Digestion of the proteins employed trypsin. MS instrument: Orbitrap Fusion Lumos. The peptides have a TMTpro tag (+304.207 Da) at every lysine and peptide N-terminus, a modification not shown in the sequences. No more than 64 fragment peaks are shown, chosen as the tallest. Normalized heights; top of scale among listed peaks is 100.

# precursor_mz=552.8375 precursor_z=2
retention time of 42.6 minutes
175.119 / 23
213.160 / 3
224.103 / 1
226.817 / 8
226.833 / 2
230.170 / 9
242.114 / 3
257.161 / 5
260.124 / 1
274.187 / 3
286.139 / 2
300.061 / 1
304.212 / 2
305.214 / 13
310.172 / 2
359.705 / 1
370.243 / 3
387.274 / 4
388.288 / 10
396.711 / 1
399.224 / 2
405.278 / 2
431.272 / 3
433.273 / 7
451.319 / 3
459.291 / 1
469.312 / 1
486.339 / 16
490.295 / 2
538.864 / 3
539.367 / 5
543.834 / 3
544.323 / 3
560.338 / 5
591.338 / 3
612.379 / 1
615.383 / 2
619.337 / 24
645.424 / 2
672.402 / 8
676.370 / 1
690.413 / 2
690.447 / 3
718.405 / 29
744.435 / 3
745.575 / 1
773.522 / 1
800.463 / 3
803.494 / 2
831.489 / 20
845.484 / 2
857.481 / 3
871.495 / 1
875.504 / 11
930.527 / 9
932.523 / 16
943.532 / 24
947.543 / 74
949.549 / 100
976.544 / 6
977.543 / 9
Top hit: QGEVLVR
Conf.: 0.99
Not ruled out: -
Mods: only the fixed ones
Formula: C42[13C]7H86N12[15N]2O14
Monoisotopic mass: 1103.6623 Da
Intensity explained: 35%
Cleavages seen: 6 of 6
Precursor neutral mass: 1103.660 Da
Peak identities:
175.119 / 23 (y1)
213.160 / 3 (?)
224.103 / 1 (?)
226.817 / 8 (?)
226.833 / 2 (?)
230.170 / 9 (?)
242.114 / 3 (?)
257.161 / 5 (y2-NH3)
260.124 / 1 (?)
274.187 / 3 (y2)
286.139 / 2 (int(GEV))
300.061 / 1 (?)
304.212 / 2 (?)
305.214 / 13 (whole tag)
310.172 / 2 (?)
359.705 / 1 (?)
370.243 / 3 (y3-NH3)
387.274 / 4 (y3)
388.288 / 10 (?)
396.711 / 1 (?)
399.224 / 2 (int(GEVL))
405.278 / 2 (a1)
431.272 / 3 (?)
433.273 / 7 (b1)
451.319 / 3 (?)
459.291 / 1 (?)
469.312 / 1 (y4-NH3)
486.339 / 16 (y4)
490.295 / 2 (b2)
538.864 / 3 (?)
539.367 / 5 (?)
543.834 / 3 (precursor-H2O++)
544.323 / 3 (precursor-NH3++)
560.338 / 5 (?)
591.338 / 3 (a3)
612.379 / 1 (?)
615.383 / 2 (y5)
619.337 / 24 (b3)
645.424 / 2 (?)
672.402 / 8 (y6)
676.370 / 1 (?)
690.413 / 2 (a4)
690.447 / 3 (?)
718.405 / 29 (b4)
744.435 / 3 (?)
745.575 / 1 (?)
773.522 / 1 (?)
800.463 / 3 (?)
803.494 / 2 (a5)
831.489 / 20 (b5)
845.484 / 2 (?)
857.481 / 3 (?)
871.495 / 1 (?)
875.504 / 11 (?)
930.527 / 9 (?)
932.523 / 16 (?)
943.532 / 24 (?)
947.543 / 74 (?)
949.549 / 100 (?)
976.544 / 6 (?)
977.543 / 9 (?)